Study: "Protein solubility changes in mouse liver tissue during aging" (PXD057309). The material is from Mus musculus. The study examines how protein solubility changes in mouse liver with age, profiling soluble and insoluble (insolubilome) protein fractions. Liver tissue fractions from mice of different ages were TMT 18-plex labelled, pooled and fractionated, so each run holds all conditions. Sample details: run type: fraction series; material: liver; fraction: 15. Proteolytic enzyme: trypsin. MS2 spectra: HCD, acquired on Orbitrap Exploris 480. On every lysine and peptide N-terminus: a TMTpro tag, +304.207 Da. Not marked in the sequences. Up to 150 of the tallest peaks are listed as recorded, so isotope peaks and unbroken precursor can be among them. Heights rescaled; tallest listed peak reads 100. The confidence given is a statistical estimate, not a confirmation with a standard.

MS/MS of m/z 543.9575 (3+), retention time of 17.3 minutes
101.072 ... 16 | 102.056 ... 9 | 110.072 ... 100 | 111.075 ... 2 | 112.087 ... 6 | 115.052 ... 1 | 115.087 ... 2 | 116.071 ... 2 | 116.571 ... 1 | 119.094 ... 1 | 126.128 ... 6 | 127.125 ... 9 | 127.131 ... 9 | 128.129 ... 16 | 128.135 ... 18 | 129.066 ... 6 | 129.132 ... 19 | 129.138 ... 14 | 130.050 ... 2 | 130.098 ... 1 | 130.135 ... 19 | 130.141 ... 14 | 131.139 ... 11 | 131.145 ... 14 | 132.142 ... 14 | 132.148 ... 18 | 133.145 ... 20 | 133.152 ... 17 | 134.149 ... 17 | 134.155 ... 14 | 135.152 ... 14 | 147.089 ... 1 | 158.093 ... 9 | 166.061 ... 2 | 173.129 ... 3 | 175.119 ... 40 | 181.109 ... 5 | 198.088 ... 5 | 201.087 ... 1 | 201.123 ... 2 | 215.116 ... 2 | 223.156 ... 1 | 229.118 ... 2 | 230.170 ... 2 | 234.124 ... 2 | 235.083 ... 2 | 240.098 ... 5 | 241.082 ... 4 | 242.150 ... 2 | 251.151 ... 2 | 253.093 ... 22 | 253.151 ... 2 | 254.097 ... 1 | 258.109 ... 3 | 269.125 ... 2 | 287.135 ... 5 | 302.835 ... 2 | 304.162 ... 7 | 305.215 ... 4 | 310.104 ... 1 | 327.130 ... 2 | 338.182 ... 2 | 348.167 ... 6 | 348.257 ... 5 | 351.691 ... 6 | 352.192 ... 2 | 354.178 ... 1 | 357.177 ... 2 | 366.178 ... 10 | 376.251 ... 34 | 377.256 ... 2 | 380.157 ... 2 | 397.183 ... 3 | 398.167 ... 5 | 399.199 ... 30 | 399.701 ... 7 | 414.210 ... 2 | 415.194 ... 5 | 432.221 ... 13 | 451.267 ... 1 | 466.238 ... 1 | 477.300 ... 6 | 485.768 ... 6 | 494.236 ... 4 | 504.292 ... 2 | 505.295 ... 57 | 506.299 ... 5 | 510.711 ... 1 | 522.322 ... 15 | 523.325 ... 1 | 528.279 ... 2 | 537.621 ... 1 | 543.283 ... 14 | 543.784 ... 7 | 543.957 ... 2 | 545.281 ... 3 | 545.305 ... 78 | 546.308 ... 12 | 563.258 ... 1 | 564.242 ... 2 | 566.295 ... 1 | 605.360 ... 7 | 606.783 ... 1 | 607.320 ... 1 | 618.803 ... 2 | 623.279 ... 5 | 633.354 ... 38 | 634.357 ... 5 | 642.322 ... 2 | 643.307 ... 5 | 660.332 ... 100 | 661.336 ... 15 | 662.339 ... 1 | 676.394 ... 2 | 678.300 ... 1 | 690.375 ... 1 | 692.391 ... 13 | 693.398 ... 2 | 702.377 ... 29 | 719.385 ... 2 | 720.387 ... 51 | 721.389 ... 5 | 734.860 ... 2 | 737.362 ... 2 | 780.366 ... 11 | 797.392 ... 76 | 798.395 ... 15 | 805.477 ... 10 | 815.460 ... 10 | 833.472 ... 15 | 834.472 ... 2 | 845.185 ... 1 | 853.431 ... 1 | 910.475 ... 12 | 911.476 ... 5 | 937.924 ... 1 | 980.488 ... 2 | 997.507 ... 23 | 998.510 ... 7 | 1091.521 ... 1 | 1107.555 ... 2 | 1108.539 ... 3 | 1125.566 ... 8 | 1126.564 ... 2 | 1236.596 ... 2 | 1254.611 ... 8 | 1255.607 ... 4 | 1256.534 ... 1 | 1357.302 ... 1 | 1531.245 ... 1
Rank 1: AEQSLHDLQER
Probability correct: 99%
Other possibilities: -
Formula: C62[13C]7H113N19[15N]2O24
Monoisotopic mass: 1628.8443 Da
Cleavages seen: 9 of 10
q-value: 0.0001
Measured neutral mass: 1628.851 Da
Peak labels: 101.072: immonium Q, 102.056: immonium E, 110.072: immonium H, 111.075: immonium H iso1, 112.087: immonium R-NH3, 126.128: tag reporter, 127.125: tag reporter, 127.131: tag reporter, 128.129: tag reporter, 128.135: tag reporter, 129.132: tag reporter, 129.138: tag reporter, 130.135: tag reporter, 130.141: tag reporter, 131.139: tag reporter, 131.145: tag reporter, 132.142: tag reporter, 132.148: tag reporter, 133.145: tag reporter, 133.152: tag reporter, 134.149: tag reporter, 134.155: tag reporter, 135.152: tag reporter, 158.093: y1-NH3, 173.129: internal SL-CO, 175.119: y1, 201.123: internal SL, 223.156: internal LH-CO, 229.118: internal DL, 240.098: internal EQ-H2O, 242.150: internal LQ, 251.151: internal LH, 253.093: internal HD, 254.097: internal HD iso1, 258.109: internal EQ, 287.135: y2-NH3, 304.162: y2, 305.215: cleaved tag, 338.182: internal SLH, 348.257: a1, 357.177: internal DLQ, 366.178: internal LHD, 376.251: b1, 377.256: b1 iso1, 399.199: y6^2, 399.701: y6^2 iso1, 414.210: y3-H2O, 415.194: y3-NH3, 432.221: y3, 466.238: internal QSLH, 477.300: a2, 485.768: b6^2, 494.236: internal HDLQ, 505.295: b2, 506.299: b2 iso1, 528.279: y4-NH3, 543.957: p^3, 605.360: a3, 618.803: y10-H2O^2, 633.354: b3, 634.357: b3 iso1, 642.322: y5-H2O, 643.307: y5-NH3, 660.332: y5, 661.336: y5 iso1, 662.339: y5 iso2, 692.391: a4, 693.398: a4 iso1, 702.377: b4-H2O, 720.387: b4, 721.389: b4 iso1, 780.366: y6-NH3, 797.392: y6, 798.395: y6 iso1, 805.477: a5, 815.460: b5-H2O, 833.472: b5, 834.472: b5 iso1, 910.475: y7, 911.476: y7 iso1, 980.488: y8-NH3, 997.507: y8, 998.510: y8 iso1, 1107.555: y9-H2O, 1108.539: y9-NH3, 1125.566: y9, 1126.564: y9 iso1, 1236.596: y10-H2O, 1254.611: y10, 1255.607: y10 iso1